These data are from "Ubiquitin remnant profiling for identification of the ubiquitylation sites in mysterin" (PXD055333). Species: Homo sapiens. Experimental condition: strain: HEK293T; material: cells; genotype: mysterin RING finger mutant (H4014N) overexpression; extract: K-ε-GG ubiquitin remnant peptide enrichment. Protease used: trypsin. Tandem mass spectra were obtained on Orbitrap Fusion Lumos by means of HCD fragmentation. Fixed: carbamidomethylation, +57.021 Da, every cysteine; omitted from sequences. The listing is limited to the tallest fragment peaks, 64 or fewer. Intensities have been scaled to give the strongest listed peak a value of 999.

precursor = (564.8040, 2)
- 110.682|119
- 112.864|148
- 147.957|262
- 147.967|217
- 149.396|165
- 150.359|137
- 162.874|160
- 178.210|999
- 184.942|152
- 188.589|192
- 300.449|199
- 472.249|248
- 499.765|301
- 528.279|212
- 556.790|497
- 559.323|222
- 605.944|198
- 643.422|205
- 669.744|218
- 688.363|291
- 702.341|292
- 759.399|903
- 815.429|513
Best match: K(gg)ALTEPEAR (prob. 0.90)
PTMs: a diglycine remnant of ubiquitin on K1
Calculated mass: 1127.5935 Da
Explained intensity: 15%
Bond coverage: 3 of 8
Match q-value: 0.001
Protein: Serine/threonine-protein kinase PLK1 (PLK1, P53350)
Taxon: Homo sapiens
Neutral mass: 1127.593 Da
Order taken from the database: K1-A2, T4-E5, P6-R9
Peak annotations: 815.429 -> y_7 | 702.341 -> y_6 | 472.249 -> y_4